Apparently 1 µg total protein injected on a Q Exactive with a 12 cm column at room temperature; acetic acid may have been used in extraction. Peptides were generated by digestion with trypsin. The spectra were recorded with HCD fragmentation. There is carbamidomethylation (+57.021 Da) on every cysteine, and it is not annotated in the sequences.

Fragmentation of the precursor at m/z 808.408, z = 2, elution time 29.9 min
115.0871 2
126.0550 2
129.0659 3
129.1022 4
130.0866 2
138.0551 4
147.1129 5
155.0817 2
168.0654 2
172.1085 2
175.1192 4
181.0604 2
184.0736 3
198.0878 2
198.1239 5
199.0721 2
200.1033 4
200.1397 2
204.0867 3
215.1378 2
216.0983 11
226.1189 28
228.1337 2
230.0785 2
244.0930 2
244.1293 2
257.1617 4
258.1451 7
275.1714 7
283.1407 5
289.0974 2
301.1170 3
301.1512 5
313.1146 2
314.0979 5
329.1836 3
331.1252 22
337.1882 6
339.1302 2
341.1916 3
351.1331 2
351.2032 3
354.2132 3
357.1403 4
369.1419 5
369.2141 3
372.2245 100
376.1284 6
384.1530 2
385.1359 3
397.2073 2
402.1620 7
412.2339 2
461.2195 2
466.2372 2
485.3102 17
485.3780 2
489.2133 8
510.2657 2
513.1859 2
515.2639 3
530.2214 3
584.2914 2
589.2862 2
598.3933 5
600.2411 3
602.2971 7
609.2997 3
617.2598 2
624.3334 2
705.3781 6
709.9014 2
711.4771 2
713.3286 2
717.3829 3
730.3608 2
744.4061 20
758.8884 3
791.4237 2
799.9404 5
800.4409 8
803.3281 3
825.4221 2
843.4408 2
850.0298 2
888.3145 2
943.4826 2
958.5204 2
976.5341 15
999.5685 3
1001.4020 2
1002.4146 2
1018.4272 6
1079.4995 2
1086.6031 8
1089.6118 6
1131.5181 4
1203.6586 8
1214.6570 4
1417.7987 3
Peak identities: y1 = 147.11 | y2 = 275.17 | y3 = 372.22 | y4 = 485.31 | y5 = 598.39 | y6 = 711.48 | y8 = 999.57 | y9 = 1086.60 | y10 = 1214.66 | b2 = 216.10 | b3 = 331.13 | b4 = 402.16 | b5 = 530.22 | b6 = 617.26 | b9 = 1018.43 | b10 = 1131.52 | y1-H2O = 129.10 | y1-NH3 = 130.09 | y2-H2O = 257.16 | y2-NH3 = 258.15 | y3-H2O = 354.21 | b2-H2O = 198.09 | b2-NH3 = 199.07 | b3-H2O = 313.11 | b3-NH3 = 314.10 | b4-H2O = 384.15 | b4-NH3 = 385.14 | b8-NH3 = 888.31 | b9-NH3 = 1001.40 | int AQ-CO = 172.11 | int PQ-CO = 198.12 | int AQ = 200.10 | int PQ = 226.12 | int ND = 230.08 | int CQ = 289.10 | int NDA = 301.12 | int QSC = 376.13 | int SCQI = 489.21 | int CQII = 515.26
Top hit: TNDAQSCQIIIPQK, firm, 99%
Mods: only the fixed ones
Monoisotopic mass: 1614.8036 Da
Cleavages seen: 11 of 13
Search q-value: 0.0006
Specificity: one end was not made by the enzyme
Order taken from the database: T1-N2, C7-Q8